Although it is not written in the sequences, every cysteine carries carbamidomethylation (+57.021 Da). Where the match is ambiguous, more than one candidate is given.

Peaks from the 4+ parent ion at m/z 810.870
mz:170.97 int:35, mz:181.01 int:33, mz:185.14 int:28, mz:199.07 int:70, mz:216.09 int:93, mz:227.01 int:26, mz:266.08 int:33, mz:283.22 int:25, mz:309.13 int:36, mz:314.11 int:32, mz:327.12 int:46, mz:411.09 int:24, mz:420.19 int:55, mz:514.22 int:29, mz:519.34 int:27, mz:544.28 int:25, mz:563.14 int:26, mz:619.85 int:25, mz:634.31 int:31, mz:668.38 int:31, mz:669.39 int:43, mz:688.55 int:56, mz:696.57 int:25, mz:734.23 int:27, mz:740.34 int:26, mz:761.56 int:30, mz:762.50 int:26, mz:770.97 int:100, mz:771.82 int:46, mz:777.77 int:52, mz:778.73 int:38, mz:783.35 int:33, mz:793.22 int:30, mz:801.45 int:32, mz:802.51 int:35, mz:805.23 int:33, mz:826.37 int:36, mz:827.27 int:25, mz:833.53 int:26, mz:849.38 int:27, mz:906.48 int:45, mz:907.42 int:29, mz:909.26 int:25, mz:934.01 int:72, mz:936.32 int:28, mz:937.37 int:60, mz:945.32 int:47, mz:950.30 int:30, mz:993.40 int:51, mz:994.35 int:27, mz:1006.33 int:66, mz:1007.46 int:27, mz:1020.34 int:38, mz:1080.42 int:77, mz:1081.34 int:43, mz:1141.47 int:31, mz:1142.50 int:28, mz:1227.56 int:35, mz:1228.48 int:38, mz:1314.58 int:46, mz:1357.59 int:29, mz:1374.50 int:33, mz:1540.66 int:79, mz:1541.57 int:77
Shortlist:
#1 TNSDSALHQSTMTPTQPESFSSGSQDVHQK(+8) (secure, 99%)
Modifications: a heavy SILAC label on K30
Theoretical neutral mass: 3239.4517 Da
Share of listed intensity explained: 47%
Bonds covered: 15 of 29
Organism: Homo sapiens
Stretches of unproven order: T1-N2, S3-H8, Q9-S10, T11-T13, P14-Q16, P17-E18, S24-Q25, Q29-K30
Peak annotations: y_2 +QK(+8) = 283.22, y_3 +H = 420.19, y_4 +V = 519.34, y_5 +D = 634.31, y_7 +SQ = 849.38, y_8 +G = 906.48, y_9 +S = 993.40, y_10 +S = 1080.42, y_11 +F = 1227.56, y_12 +S = 1314.58, y_14 +PE = 1540.66, y_14^2+ = 770.97, y_17^2+ +PTQ = 934.01, y_20^3+ +TMT = 734.23, b_2 +TN = 216.09, b_8 = 826.37, b_13 = 1374.50, b_2-NH3 = 199.07, b_9-NH3 = 937.37, b_13-NH3 = 1357.59, y_8 isotope = 907.42, y_9 isotope = 994.35, y_10 isotope = 1081.34, y_14 isotope = 1541.57

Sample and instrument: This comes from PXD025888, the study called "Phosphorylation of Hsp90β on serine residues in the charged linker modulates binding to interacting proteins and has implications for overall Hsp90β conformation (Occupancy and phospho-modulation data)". The sample was prepared from Homo sapiens. Instrument: Orbitrap Fusion. Low-resolution MS/MS; allow 0.5 m/z on fragment masses.